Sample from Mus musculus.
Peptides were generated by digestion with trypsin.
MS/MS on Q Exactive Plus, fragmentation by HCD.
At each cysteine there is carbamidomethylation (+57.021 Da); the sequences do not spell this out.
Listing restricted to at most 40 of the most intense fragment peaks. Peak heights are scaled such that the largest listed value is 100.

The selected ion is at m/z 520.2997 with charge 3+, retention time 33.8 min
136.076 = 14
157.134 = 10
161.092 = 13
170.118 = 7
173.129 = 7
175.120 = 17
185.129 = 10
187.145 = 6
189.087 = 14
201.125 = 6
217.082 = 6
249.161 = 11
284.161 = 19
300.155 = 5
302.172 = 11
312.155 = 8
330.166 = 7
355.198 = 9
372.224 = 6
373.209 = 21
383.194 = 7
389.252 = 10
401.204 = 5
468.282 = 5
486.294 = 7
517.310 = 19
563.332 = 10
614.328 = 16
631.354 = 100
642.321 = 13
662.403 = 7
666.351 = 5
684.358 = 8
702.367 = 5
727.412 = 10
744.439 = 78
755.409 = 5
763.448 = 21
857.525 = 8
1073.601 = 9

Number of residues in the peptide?
It has 13 residues.

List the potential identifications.
TSIAIDTIINQK[+86.0368]R
Chance of being right: 0.90
Close rivals: none close

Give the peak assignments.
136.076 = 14 none
157.134 = 10 IA-CO internal
161.092 = 13 a2+
170.118 = 7 none
173.129 = 7 SI-CO internal
175.120 = 17 y1+
185.129 = 10 IA internal
187.145 = 6 none
189.087 = 14 b2+
201.125 = 6 SI internal
217.082 = 6 DT internal
249.161 = 11 none
284.161 = 19 b3-H2O+
300.155 = 5 AID internal
302.172 = 11 b3+
312.155 = 8 IDT-H2O internal
330.166 = 7 IDT internal
355.198 = 9 b4-H2O+
372.224 = 6 y2-NH3+
373.209 = 21 b4+
383.194 = 7 none
389.252 = 10 y2+
401.204 = 5 AIDT internal
468.282 = 5 b5-H2O+
486.294 = 7 b5+
517.310 = 19 y3+
563.332 = 10 none
614.328 = 16 y4-NH3+
631.354 = 100 y4+
642.321 = 13 none
662.403 = 7 none
666.351 = 5 none
684.358 = 8 b7-H2O+
702.367 = 5 b7+
727.412 = 10 y5-NH3+
744.439 = 78 y5+
755.409 = 5 none
763.448 = 21 none
857.525 = 8 y6+
1073.601 = 9 y8+

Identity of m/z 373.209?
The m/z 373.209 peak is b4+, meaning the first 4 residues (TSIA), charge 1+.

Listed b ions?
b2, b3, b4, b5 and b7.